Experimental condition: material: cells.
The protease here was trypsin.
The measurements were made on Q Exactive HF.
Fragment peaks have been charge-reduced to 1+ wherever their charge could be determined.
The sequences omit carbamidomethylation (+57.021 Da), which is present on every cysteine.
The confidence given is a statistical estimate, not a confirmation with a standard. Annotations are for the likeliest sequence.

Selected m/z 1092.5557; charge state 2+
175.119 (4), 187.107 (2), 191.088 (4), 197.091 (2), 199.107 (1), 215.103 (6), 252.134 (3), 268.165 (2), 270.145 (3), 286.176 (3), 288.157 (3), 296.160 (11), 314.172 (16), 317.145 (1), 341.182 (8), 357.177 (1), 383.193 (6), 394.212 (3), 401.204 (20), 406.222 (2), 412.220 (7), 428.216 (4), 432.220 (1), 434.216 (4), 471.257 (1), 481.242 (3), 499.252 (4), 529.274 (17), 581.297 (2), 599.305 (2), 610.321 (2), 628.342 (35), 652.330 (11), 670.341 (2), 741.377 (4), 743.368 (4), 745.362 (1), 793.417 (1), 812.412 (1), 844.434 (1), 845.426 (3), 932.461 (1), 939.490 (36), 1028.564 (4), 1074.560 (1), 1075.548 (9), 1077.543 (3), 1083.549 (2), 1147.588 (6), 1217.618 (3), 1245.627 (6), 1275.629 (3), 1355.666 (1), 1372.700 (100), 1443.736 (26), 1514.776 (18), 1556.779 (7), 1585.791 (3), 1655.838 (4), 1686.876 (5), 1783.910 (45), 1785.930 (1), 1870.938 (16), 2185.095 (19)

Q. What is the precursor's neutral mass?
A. By the relation M = (m/z − 1.00728) × 2, M is 2183.097 Da.

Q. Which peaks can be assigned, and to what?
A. 175.119 y1; 187.107 a2; 197.091 b2-H2O; 199.107 internal-PT; 215.103 b2; 252.134 internal-PTA-H2O; 268.165 internal-VPA; 270.145 internal-PTA; 286.176 a3; 288.157 internal-TVS; 296.160 b3-H2O; 314.172 b3; 341.182 internal-PTAA; 357.177 internal-SPTA; 383.193 b4-H2O; 401.204 b4; 412.220 internal-PTAAA; 432.220 y4; 434.216 internal-PGAAH; 529.274 y5; 581.297 b6-H2O; 599.305 b6; 628.342 y6; 652.330 b7-H2O; 670.341 b7; 741.377 b8; 743.368 y7; 793.417 y17++; 812.412 b9; 939.490 y9; 1083.549 precursor-H2O++; 1147.588 y11; 1245.627 b14; 1355.666 y14-NH3; 1372.700 y14; 1443.736 y15; 1514.776 y16; 1556.779 b17; 1655.838 b18; 1783.910 y19; 1870.938 y20

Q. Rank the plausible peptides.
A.
1. [Acetyl]-ATVSPTAAAPGAAHPVDVPAGER | 0.99